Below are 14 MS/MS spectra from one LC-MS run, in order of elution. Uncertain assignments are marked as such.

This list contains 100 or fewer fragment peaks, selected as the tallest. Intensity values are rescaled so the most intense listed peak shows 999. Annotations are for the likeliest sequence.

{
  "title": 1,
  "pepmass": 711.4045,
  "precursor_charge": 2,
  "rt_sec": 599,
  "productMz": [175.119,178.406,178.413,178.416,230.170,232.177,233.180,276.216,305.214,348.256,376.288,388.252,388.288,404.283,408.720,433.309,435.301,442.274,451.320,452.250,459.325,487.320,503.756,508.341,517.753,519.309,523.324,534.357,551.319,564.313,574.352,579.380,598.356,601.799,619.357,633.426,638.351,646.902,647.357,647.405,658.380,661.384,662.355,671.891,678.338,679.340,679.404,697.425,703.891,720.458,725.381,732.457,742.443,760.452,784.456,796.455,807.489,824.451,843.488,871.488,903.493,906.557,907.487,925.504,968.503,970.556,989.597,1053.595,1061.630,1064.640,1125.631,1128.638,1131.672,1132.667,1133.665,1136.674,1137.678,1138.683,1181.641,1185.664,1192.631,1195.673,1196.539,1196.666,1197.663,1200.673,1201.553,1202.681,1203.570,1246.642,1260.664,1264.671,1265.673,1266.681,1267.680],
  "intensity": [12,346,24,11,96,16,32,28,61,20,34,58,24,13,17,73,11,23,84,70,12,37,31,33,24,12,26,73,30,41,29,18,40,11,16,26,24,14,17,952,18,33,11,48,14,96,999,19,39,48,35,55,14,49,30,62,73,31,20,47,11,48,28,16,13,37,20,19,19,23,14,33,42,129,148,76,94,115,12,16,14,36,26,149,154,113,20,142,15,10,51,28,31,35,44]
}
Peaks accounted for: 451.320 y1 +K(+304.21), 598.356 y2 +M(+15.99), 697.425 y3 +V, 784.456 y4 +S, 871.488 y5 +S, 970.556 y6 +V, 452.250 b1 +(+304.21)-M(+15.99), 551.319 b2 +V, 638.351 b3 +S, 725.381 b4 +S, 824.451 b5 +V, 433.309 y1-H2O, 534.357 y2-CH4SO, 633.426 y3-CH4SO, 720.458 y4-CH4SO, 807.489 y5-CH4SO, 906.557 y6-CH4SO, 487.320 b2-CH4SO, 574.352 b3-CH4SO, 661.384 b4-CH4SO, 760.452 b5-CH4SO, 907.487 b6-CH4SO, 523.324 a2, 796.455 a5, 679.404 precursor-CH4SO++, 305.214 intact tag
Top hit: (+304.21)-M(+15.99)VSSVM(+15.99)K(+304.21)
Confidence: 90%
Runners-up: none close

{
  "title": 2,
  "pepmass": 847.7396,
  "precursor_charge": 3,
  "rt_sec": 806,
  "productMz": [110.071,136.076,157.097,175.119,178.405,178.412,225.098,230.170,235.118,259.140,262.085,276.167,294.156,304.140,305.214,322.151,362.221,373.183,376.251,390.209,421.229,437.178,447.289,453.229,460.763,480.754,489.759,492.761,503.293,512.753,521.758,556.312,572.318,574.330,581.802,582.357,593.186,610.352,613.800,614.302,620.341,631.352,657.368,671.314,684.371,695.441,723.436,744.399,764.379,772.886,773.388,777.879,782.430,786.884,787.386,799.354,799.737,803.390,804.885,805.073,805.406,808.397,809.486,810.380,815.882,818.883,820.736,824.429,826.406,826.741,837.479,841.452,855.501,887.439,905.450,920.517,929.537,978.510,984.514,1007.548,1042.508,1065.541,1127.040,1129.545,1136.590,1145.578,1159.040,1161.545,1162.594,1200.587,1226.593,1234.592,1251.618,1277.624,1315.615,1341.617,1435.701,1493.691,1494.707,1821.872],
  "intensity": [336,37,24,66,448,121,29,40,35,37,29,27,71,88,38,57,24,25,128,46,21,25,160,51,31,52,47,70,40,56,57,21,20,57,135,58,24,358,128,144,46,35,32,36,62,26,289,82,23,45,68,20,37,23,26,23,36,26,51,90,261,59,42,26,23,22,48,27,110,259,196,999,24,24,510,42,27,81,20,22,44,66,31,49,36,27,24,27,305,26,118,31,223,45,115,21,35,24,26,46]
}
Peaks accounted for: 175.119 y1 +R, 276.167 y2 +T, 390.209 y3 +N, 503.293 y4 +L, 574.330 y5 +A, 808.397 y7 +SM(+15.99), 905.450 y8 +P, 453.229 y8++, 1042.508 y9 +H, 521.758 y9++, 1129.545 y10 +S, 1226.593 y11 +P, 613.800 y11++, 1341.617 y12 +D, 671.314 y12++, 376.251 b1 +(+304.21)-A, 447.289 b2 +A, 610.352 b3 +Y, 723.436 b4 +L, 837.479 b5 +N, 984.514 b6 +M(+15.99), 1200.587 b8 +SE, 1315.615 b9 +D, 818.883 b12++ +PSH, 259.140 y2-NH3, 373.183 y3-NH3, 657.368 y6-CH4SO, 744.399 y7-CH4SO, 841.452 y8-CH4SO, 887.439 y8-H2O, 421.229 y8-CH4SO++, 978.510 y9-CH4SO, 489.759 y9-CH4SO++, 512.753 y9-H2O++, 1065.541 y10-CH4SO, 1162.594 y11-CH4SO, 581.802 y11-CH4SO++, 1277.624 y12-CH4SO, 1493.691 y14-CH4SO, 920.517 b6-CH4SO, 1007.548 b7-CH4SO, 1136.590 b8-CH4SO, 1251.618 b9-CH4SO, 1435.701 b11-CH4SO, 582.357 a3, 695.441 a4, 809.486 a5, 826.406 precursor-CH4SO+++, 304.140 int. PSH-H2O, 322.151 int. PSH, 437.178 int. DPSH, 110.071 H immonium, 136.076 Y immonium, 305.214 intact tag, 614.302 y11++ M+1, 826.741 precursor-CH4SO+++ M+1, 1494.707 y14-CH4SO M+1
Top hit: (+304.21)-AAYLNM(+15.99)SEDPSHPSM(+15.99)ALNTR
Confidence: 99%
Runners-up: none close

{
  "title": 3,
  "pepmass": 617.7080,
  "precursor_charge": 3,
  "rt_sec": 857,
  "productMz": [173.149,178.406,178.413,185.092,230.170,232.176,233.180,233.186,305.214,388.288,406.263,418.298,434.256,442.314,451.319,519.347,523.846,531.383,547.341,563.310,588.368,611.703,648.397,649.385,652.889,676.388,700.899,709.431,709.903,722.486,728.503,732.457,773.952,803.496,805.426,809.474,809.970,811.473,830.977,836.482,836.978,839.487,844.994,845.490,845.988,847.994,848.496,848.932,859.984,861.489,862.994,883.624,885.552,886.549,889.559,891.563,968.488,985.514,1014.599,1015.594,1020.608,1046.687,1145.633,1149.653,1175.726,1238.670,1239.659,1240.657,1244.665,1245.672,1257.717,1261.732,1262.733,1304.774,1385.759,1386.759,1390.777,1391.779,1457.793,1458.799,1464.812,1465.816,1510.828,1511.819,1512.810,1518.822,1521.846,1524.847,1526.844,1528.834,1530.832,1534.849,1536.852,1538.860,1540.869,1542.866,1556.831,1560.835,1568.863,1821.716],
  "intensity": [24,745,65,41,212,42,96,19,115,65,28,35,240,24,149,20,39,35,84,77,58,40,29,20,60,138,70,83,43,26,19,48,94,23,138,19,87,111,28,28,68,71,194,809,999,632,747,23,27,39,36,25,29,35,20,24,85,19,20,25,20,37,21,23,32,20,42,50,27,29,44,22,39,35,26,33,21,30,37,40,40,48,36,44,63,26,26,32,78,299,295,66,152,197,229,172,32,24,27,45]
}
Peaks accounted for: 451.319 y1 +K(+304.21), 883.624 y2 +K(+304.21), 442.314 y2++, 1046.687 y3 +Y, 523.846 y3++, 1175.726 y4 +E, 588.368 y4++, 1304.774 y5 +E, 652.889 y5++, 709.431 y6++ +L, 434.256 b1 +(+304.21)-E, 547.341 b2 +L, 676.388 b3 +E, 805.426 b4 +E, 968.488 b5 +Y, 700.899 b6++ +K(+304.21), 406.263 a1, 519.347 a2, 611.703 precursor-H2O+++, 305.214 intact tag
Top hit: (+304.21)-ELEEYK(+304.21)K(+304.21)
Confidence: 55%
Runners-up: (+304.21)-EIEEYK(+304.21)K(+304.21) (35%)
Leucine and isoleucine cannot be told apart here.

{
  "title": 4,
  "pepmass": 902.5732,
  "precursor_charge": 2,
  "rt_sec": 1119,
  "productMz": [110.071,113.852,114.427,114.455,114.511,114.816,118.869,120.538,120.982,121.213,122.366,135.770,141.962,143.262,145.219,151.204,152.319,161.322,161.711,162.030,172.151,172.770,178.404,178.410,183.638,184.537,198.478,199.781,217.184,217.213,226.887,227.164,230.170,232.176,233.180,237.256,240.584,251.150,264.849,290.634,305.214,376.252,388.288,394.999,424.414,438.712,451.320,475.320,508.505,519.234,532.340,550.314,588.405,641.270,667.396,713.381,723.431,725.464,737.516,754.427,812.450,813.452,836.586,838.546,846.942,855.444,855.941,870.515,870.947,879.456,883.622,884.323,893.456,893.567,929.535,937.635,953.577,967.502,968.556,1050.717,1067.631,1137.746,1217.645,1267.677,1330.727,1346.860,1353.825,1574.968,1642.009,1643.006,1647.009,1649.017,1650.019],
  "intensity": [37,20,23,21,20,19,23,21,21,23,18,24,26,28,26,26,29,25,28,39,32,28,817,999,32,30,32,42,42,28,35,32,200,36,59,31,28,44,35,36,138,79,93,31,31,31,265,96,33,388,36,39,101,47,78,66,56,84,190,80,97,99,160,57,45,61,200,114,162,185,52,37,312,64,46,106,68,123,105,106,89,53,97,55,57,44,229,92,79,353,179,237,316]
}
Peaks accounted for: 451.320 y1 +K(+304.21), 667.396 y3 +TD, 754.427 y4 +S, 968.556 y6 +TL, 1067.631 y7 +V, 737.516 b1 +(+304.21)-K(+304.21), 836.586 b2 +V, 937.635 b3 +T, 1050.717 b4 +L, 1137.746 b5 +S, 1353.825 b7 +TD, 893.567 precursor-H2O++, 305.214 intact tag
Top hit: (+304.21)-K(+304.21)VTLSTDK(+304.21)
Confidence: 98%
Runners-up: none close

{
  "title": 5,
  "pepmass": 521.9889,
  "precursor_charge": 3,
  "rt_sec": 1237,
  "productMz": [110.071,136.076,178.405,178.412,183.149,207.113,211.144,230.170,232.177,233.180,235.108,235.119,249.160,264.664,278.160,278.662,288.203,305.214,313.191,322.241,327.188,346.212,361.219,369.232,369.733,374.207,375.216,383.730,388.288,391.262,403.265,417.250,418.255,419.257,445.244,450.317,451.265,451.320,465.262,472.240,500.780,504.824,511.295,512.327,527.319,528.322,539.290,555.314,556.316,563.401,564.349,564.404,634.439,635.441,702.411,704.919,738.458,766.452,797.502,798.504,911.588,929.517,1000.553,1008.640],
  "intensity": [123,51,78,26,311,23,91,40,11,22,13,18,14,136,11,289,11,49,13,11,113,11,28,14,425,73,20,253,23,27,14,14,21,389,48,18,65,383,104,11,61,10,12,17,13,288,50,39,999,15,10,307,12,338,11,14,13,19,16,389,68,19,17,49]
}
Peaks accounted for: 451.320 y1 +K(+304.21), 564.404 y2 +L, 635.441 y3 +A, 798.504 y4 +Y, 911.588 y5 +L, 1008.640 y6 +P, 504.824 y6++, 419.257 b1 +(+304.21)-N, 556.316 b2 +H, 278.662 b2++, 327.188 b3++ +P, 766.452 b4 +L, 383.730 b4++, 929.517 b5 +Y, 465.262 b5++, 1000.553 b6 +A, 500.780 b6++, 539.290 b2-NH3, 375.216 b4-NH3++, 391.262 a1, 528.322 a2, 738.458 a4, 183.149 int. PL-CO, 207.113 int. YA-CO, 211.144 int. PL, 235.108 int. YA, 235.119 int. HP, 374.207 int. PLY, 445.244 int. PLYA, 110.071 H immonium, 136.076 Y immonium, 305.214 intact tag
Top hit: (+304.21)-NHPLYALK(+304.21)
Confidence: 99%
Runners-up: none close

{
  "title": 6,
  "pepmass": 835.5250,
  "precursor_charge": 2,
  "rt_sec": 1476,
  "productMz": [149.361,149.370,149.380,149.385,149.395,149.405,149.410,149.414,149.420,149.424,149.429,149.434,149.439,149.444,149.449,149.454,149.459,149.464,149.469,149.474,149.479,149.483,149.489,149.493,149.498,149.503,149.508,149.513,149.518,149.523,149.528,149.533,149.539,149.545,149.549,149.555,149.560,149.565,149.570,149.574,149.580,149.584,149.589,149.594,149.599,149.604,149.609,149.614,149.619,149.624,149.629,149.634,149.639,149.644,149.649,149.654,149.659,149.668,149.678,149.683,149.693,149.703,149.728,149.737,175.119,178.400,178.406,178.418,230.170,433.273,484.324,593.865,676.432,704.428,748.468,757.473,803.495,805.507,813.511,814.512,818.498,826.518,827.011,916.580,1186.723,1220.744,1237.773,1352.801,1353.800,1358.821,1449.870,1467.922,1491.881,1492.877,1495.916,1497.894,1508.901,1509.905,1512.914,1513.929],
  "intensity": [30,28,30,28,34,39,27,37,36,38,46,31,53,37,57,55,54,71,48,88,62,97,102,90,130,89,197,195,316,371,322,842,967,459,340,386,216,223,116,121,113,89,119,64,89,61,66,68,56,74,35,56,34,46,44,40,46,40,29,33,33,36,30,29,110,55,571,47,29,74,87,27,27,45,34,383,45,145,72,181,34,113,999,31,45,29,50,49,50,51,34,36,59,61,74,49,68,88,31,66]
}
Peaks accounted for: 175.119 y1 +R, 484.324 y4 +PVL, 1237.773 y11, 433.273 b1 +(+304.21)-Q, 704.428 b4 +TGI, 803.495 b5 +V, 916.580 b6 +L, 1186.723 b8 +NR, 593.865 b8++, 1495.916 b11 +PVL, 748.468 b11++, 1220.744 y11-NH3, 676.432 a4, 826.518 precursor-H2O++, 827.011 precursor-NH3++
Top hit: (+304.21)-QTGIVLNRPVLR
Confidence: 90%
Runners-up: none close

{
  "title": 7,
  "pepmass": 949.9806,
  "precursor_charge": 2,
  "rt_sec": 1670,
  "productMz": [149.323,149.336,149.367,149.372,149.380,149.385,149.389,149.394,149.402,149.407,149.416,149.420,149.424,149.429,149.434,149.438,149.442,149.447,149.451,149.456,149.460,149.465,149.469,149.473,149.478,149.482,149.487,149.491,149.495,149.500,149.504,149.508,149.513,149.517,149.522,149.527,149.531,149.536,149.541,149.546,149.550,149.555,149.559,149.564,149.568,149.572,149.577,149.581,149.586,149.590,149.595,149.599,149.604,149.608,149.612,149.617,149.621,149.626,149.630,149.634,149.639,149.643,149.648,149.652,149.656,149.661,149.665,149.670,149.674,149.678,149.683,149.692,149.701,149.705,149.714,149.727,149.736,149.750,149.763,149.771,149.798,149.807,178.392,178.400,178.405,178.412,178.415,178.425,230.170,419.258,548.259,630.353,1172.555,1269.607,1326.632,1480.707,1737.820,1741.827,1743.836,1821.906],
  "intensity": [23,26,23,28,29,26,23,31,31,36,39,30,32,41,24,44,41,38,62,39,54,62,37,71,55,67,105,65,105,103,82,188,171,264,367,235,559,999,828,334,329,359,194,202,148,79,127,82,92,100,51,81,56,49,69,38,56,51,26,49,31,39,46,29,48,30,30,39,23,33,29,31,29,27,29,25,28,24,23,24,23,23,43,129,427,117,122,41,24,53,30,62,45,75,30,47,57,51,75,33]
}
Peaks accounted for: 548.259 y5, 1172.555 y11, 1269.607 y12 +P, 1326.632 y13 +G, 1480.707 y15 +PG, 419.258 b2 +(+304.21)-GG, 630.353 b5 +PGG
Top hit: (+304.21)-GGPGGPPGPLMEQMGGR
Confidence: 90%
Runners-up: none close

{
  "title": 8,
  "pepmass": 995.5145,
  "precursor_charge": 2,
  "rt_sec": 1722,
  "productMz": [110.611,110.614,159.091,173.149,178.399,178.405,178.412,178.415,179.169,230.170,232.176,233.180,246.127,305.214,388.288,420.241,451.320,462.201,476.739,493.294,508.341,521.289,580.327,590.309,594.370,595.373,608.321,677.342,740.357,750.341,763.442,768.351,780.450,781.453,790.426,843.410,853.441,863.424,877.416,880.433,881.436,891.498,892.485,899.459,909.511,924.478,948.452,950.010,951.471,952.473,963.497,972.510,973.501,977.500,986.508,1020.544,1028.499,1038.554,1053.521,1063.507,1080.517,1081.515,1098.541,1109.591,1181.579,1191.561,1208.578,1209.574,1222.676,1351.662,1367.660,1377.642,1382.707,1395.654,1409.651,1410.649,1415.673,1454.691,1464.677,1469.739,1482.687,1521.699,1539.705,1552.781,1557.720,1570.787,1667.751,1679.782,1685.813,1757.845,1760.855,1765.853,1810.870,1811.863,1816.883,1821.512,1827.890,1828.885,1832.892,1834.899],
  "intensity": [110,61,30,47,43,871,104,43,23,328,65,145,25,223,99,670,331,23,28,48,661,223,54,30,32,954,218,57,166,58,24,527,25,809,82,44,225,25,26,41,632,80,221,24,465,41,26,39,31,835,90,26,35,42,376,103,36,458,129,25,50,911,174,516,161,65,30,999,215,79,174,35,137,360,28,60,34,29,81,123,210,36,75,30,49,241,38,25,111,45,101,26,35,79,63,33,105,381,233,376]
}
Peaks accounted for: 451.320 y1 +K(+304.21), 508.341 y2 +G, 595.373 y3 +S, 781.453 y4 +W, 909.511 y5 +Q, 1038.554 y6 +E, 1109.591 y7 +A, 1222.676 y8 +L, 1382.707 y9 +C(+57.02), 1469.739 y10 +S, 1570.787 y11 +T, 420.241 b1 +(+304.21)-D, 521.289 b2 +T, 608.321 b3 +S, 768.351 b4 +C(+57.02), 881.436 b5 +L, 952.473 b6 +A, 1081.515 b7 +E, 1209.574 b8 +Q, 1395.654 b9 +W, 1482.687 b10 +S, 1539.705 b11 +G, 763.442 y4-H2O, 891.498 y5-H2O, 892.485 y5-NH3, 1020.544 y6-H2O, 1552.781 y11-H2O, 590.309 b3-H2O, 750.341 b4-H2O, 863.424 b5-H2O, 1063.507 b7-H2O, 1191.561 b8-H2O, 1377.642 b9-H2O, 1464.677 b10-H2O, 1521.699 b11-H2O, 493.294 a2, 580.327 a3, 740.357 a4, 853.441 a5, 924.478 a6, 1053.521 a7, 1181.579 a8, 1367.660 a9, 1454.691 a10, 986.508 precursor-H2O++, 462.201 int. TSC(+57.02)L, 159.091 W immonium, 305.214 intact tag
Top hit: (+304.21)-DTSC(+57.02)LAEQWSGK(+304.21)
Confidence: 99%
Runners-up: none close

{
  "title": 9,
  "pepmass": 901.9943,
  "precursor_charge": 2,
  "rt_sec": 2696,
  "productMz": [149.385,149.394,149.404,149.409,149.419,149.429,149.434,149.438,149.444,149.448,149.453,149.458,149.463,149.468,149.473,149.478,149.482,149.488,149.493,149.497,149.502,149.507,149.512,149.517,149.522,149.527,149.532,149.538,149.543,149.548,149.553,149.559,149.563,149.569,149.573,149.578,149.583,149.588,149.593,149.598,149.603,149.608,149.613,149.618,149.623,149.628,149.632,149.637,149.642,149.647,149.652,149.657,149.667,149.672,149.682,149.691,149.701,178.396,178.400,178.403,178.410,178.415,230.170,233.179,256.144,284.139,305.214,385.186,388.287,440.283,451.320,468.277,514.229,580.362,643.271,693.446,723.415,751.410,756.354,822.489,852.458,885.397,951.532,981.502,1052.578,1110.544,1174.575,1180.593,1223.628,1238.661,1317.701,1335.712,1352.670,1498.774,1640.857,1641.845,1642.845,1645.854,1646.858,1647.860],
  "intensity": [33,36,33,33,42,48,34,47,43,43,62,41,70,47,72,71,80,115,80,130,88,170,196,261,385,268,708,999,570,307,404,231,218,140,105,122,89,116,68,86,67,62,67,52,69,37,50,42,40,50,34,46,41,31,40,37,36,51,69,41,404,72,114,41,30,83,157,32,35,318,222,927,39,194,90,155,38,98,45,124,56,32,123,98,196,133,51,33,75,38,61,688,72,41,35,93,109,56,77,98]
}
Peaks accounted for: 451.320 y1 +K(+304.21), 580.362 y2 +E, 693.446 y3 +I, 822.489 y4 +E, 951.532 y5 +E, 1052.578 y6 +T, 1238.661 y7 +W, 1335.712 y8 +P, 468.277 b1 +(+304.21)-Y, 751.410 b3 +PW, 852.458 b4 +T, 981.502 b5 +E, 1110.544 b6 +E, 1223.628 b7 +I, 1352.670 b8 +E, 1317.701 y8-H2O, 440.283 a1, 723.415 a3, 385.186 int. PWT, 514.229 int. PWTE, 643.271 int. PWTEE, 756.354 int. PWTEEI, 305.214 intact tag
Top hit: (+304.21)-YPWTEEIEK(+304.21)
Confidence: 99%
Runners-up: none close

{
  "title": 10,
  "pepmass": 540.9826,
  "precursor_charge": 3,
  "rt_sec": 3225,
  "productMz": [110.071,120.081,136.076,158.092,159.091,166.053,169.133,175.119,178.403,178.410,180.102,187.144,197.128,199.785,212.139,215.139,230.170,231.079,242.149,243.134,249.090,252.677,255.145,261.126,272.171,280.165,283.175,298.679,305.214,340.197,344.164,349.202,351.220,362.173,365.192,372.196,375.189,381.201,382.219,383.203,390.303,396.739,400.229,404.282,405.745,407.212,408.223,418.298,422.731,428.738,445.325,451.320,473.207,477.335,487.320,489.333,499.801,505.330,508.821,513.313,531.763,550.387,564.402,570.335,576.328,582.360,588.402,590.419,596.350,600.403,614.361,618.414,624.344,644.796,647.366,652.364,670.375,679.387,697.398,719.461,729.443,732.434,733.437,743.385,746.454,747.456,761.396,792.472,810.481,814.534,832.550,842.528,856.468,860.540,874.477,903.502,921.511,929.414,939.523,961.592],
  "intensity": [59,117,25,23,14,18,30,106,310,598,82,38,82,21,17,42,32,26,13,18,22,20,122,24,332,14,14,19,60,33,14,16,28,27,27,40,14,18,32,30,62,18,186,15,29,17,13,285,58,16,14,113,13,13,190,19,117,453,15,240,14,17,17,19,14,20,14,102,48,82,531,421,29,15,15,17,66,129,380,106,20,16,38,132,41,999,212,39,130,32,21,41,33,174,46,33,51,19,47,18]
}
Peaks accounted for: 175.119 y1 +R, 272.171 y2 +P, 400.229 y3 +Q, 513.313 y4 +L, 614.361 y5 +T, 761.396 y6 +M(+15.99), 381.201 y6++, 874.477 y7 +I, 418.298 b1 +(+304.21)-I, 505.330 b2 +S, 618.414 b3 +L, 747.456 b4 +E, 860.540 b5 +I, 158.092 y1-NH3, 255.145 y2-NH3, 382.219 y3-H2O, 383.203 y3-NH3, 596.350 y5-H2O, 298.679 y5-H2O++, 697.398 y6-CH4SO, 743.385 y6-H2O, 349.202 y6-CH4SO++, 372.196 y6-H2O++, 810.481 y7-CH4SO, 856.468 y7-H2O, 428.738 y7-H2O++, 939.523 y8-CH4SO, 487.320 b2-H2O, 600.403 b3-H2O, 729.443 b4-H2O, 842.528 b5-H2O, 390.303 a1, 477.335 a2, 590.419 a3, 719.461 a4, 832.550 a5, 187.144 int. TL-CO, 197.128 int. TL-H2O, 215.139 int. TL, 231.079 int. M(+15.99)T-H2O, 242.149 int. LQ, 243.134 int. LE, 249.090 int. M(+15.99)T, 261.126 int. IM(+15.99), 344.164 int. IM(+15.99)T-H2O, 362.173 int. IM(+15.99)T, 305.214 intact tag
Top hit: (+304.21)-ISLEIM(+15.99)TLQPR
Confidence: 99%
Runners-up: none close

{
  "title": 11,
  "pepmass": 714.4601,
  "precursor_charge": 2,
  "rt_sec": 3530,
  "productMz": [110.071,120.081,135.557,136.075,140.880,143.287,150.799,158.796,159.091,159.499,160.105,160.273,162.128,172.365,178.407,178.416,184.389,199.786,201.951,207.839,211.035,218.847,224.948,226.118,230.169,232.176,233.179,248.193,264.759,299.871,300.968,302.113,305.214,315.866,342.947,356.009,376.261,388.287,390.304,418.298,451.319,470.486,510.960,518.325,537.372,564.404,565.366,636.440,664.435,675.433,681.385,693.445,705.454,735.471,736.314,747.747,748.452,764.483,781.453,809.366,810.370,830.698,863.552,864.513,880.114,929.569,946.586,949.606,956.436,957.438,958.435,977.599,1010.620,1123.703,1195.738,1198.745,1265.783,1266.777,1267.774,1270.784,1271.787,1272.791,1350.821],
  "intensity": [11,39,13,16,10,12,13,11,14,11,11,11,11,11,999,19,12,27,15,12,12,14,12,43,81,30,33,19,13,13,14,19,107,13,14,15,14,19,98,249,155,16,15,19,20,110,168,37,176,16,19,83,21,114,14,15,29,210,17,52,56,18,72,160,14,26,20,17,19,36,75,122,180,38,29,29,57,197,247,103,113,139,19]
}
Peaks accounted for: 451.319 y1 +K(+304.21), 564.404 y2 +L, 693.445 y3 +E, 764.483 y4 +A, 863.552 y5 +V, 1010.620 y6 +F, 418.298 b1 +(+304.21)-I, 565.366 b2 +F, 664.435 b3 +V, 735.471 b4 +A, 864.513 b5 +E, 977.599 b6 +L, 675.433 y3-H2O, 390.304 a1, 537.372 a2, 636.440 a3, 949.606 a6, 705.454 precursor-H2O++, 120.081 F immonium, 305.214 intact tag
Top hit: (+304.21)-IFVAELK(+304.21)
Confidence: 99%
Runners-up: none close

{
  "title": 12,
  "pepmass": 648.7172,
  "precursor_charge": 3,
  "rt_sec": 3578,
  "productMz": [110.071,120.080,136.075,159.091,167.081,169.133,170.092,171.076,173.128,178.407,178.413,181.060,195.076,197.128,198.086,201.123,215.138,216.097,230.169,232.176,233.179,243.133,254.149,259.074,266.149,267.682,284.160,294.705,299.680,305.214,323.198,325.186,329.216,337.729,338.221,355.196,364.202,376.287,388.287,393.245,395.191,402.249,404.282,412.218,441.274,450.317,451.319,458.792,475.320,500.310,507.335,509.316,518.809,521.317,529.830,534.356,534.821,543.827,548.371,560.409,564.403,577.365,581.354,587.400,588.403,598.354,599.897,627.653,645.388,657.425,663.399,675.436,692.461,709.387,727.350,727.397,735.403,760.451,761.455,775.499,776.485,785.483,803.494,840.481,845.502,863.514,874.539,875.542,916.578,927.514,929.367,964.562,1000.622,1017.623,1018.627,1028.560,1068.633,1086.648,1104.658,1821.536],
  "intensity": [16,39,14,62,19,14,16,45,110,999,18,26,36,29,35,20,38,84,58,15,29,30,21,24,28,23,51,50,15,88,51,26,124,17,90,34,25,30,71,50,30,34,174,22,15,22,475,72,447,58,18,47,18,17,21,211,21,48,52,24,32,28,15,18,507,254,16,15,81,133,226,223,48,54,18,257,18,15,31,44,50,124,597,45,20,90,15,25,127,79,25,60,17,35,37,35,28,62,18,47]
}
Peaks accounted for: 451.319 y1 +K(+304.21), 598.354 y2 +M(+15.99), 299.680 y2++, 727.397 y3 +E, 364.202 y3++, 840.481 y4 +L, 927.514 y5 +S, 1028.560 y6 +T, 404.282 b1 +(+304.21)-V, 475.320 b2 +A, 588.403 b3 +L, 675.436 b4 +S, 803.494 b5 +Q, 916.578 b6 +L, 1017.623 b7 +T, 1104.658 b8 +S, 534.356 y2-CH4SO, 267.682 y2-CH4SO++, 663.399 y3-CH4SO, 709.387 y3-H2O, 355.196 y3-H2O++, 776.485 y4-CH4SO, 863.514 y5-CH4SO, 964.562 y6-CH4SO, 657.425 b4-H2O, 785.483 b5-H2O, 1086.648 b8-H2O, 376.287 a1, 560.409 a3, 775.499 a5, 173.128 int. LS-CO, 197.128 int. LT-H2O, 198.086 int. SQ-H2O, 201.123 int. LS, 215.138 int. LT, 216.097 int. SQ, 243.133 int. LE, 305.214 intact tag, 1018.627 b7 M+1
Top hit: (+304.21)-VALSQLTSLEM(+15.99)K(+304.21)
Confidence: 99%
Runners-up: none close

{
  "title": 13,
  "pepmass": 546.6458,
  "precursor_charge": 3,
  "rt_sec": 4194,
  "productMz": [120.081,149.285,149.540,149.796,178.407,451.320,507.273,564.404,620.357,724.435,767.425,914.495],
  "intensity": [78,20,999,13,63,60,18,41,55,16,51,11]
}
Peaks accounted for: 451.320 y1 +K(+304.21), 564.404 y2 +L, 724.435 y3 +C(+57.02), 507.273 b2 +(+304.21)-DS, 620.357 b3 +L, 767.425 b4 +F, 914.495 b5 +F, 120.081 F immonium
Top hit: (+304.21)-DSLFFC(+57.02)LK(+304.21)
Confidence: 99%
Runners-up: none close

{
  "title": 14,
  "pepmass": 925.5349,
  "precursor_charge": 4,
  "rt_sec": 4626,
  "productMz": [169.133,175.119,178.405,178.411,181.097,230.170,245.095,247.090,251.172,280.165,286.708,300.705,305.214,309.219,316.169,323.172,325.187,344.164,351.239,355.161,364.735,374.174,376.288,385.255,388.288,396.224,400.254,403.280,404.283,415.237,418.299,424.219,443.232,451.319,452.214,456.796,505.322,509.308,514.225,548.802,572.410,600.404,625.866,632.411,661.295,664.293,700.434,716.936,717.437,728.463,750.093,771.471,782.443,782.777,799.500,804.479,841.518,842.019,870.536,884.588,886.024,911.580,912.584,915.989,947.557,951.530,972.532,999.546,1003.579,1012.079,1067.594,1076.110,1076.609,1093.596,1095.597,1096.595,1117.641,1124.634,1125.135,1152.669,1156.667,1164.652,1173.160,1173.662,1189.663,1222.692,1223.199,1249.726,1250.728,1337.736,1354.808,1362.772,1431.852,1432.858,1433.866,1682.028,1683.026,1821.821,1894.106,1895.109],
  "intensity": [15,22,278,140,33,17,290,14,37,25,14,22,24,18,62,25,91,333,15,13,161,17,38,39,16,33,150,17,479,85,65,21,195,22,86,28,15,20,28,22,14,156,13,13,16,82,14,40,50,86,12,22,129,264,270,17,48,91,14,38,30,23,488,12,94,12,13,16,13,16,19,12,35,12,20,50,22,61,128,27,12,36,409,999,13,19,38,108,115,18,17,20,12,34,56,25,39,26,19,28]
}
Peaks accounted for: 175.119 y1 +R, 385.255 y3 +PI, 700.434 y6 +TTL, 771.471 y7 +A, 870.536 y8 +V, 1152.669 y11 +PAN, 1249.726 y12 +P, 1682.028 y13 +K(+304.21), 841.518 y13++, 1894.106 y15 +PD, 947.557 y15++, 1012.079 y16++ +E, 1076.110 y17++ +Q, 1124.634 y18++ +P, 750.093 y18+++, 1173.160 y19++ +P, 782.443 y19+++, 1222.692 y20++ +V, 404.283 b1 +(+304.21)-V, 600.404 b3 +PV, 728.463 b4 +Q, 799.500 b5 +A, 912.584 b6 +L, 1156.667 b8 +PM(+15.99), 1354.808 b10 +VV, 1067.594 y17-NH3++, 1164.652 y19-NH3++, 376.288 a1, 572.410 a3, 884.588 a6, 323.172 int. PPQ, 325.187 int. PVQ, 344.164 int. PM(+15.99)V, 355.161 int. PQE, 396.224 int. PVQA, 443.232 int. PM(+15.99)VV, 452.214 int. PPQE, 509.308 int. PVQAL, 664.293 int. PPQEPD, 999.546 int. PQEPDK(+304.21), 305.214 intact tag, 782.777 y19+++ M+1, 842.019 y13++ M+1, 1125.135 y18++ M+1, 1173.662 y19++ M+1, 1223.199 y20++ M+1, 1250.728 y12 M+1, 1683.026 y13 M+1, 1895.109 y15 M+1
Top hit: (+304.21)-VPVQALPM(+15.99)VVPPQEPDK(+304.21)PPANVATTLPIR
Confidence: 99%
Runners-up: none close

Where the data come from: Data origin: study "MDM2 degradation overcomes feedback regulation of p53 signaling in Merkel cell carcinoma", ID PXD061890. This sample is of Homo sapiens origin. Proteins were cut into peptides with trypsin. Instrument: Orbitrap Fusion Lumos (fragmentation by HCD).